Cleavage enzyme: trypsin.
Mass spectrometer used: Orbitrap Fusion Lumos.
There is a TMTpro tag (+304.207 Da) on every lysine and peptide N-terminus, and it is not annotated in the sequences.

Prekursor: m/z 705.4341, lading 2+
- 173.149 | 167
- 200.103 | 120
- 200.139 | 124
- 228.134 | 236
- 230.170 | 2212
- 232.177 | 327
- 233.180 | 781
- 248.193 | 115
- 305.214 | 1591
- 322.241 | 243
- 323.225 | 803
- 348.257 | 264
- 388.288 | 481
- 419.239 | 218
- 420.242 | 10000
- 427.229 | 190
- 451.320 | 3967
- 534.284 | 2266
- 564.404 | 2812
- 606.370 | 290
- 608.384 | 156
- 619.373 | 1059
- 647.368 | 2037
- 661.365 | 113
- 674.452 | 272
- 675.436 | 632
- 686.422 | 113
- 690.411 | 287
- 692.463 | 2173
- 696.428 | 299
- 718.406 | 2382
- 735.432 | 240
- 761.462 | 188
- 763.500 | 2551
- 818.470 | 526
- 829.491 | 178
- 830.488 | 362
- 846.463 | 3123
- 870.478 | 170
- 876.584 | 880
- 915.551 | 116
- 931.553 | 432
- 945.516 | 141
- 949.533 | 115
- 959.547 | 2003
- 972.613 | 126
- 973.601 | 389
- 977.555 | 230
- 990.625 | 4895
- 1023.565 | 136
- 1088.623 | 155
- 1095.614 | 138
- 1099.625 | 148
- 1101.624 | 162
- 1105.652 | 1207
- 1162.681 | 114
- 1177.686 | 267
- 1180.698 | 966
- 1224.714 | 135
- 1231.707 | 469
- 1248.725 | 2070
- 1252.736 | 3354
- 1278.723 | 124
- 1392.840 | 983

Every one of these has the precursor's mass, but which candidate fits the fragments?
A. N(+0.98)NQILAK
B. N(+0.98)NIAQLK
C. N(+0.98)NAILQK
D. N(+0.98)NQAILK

Option B.

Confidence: almost certain, 99%
Explained peaks: 200.10 internal-AQ | 200.14 internal-NI-28 | 228.13 internal-NI | 305.21 intact tag | 420.24 b1 | 427.23 internal-NIAQ | 451.32 y1 | 534.28 b2 | 564.40 y2 | 619.37 a3 | 647.37 b3 | 674.45 y3-18 | 675.44 y3-17 | 690.41 a4 | 692.46 y3 | 696.43 prec-18^2+ | 718.41 b4 | 763.50 y4 | 818.47 a5 | 846.46 b5 | 876.58 y5 | 931.55 a6 | 959.55 b6 | 973.60 y6-17 | 990.63 y6